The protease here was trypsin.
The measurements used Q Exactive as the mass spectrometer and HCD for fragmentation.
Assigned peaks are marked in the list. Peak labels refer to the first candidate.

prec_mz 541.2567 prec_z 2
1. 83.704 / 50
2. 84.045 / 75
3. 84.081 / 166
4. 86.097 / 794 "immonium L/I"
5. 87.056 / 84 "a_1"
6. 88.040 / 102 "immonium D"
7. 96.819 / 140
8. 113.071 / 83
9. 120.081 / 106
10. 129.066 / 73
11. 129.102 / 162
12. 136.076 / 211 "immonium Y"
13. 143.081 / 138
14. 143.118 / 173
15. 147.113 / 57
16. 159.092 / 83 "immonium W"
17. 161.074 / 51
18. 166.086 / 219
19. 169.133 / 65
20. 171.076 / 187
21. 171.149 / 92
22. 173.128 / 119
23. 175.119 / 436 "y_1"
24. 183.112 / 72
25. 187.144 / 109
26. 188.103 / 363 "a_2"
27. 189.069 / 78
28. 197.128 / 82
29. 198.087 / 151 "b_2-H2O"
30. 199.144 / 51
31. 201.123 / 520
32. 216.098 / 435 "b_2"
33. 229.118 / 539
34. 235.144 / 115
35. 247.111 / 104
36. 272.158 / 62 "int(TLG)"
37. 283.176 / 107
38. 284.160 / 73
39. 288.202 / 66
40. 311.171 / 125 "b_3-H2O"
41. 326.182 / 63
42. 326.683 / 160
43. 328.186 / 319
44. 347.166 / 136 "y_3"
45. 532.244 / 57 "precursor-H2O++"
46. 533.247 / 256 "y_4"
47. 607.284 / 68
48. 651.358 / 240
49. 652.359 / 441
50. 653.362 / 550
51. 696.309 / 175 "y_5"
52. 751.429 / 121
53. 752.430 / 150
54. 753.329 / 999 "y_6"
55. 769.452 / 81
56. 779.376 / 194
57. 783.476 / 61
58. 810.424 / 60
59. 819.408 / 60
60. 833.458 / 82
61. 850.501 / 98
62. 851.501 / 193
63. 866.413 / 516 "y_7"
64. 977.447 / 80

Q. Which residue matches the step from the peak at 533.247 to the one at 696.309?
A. The spacing of 163.062 matches tyrosine (Y), whose residue mass is 163.063.

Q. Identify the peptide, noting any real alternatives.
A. NTLGYWGDR - 0.99

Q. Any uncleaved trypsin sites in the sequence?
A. None.

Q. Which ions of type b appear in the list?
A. b2.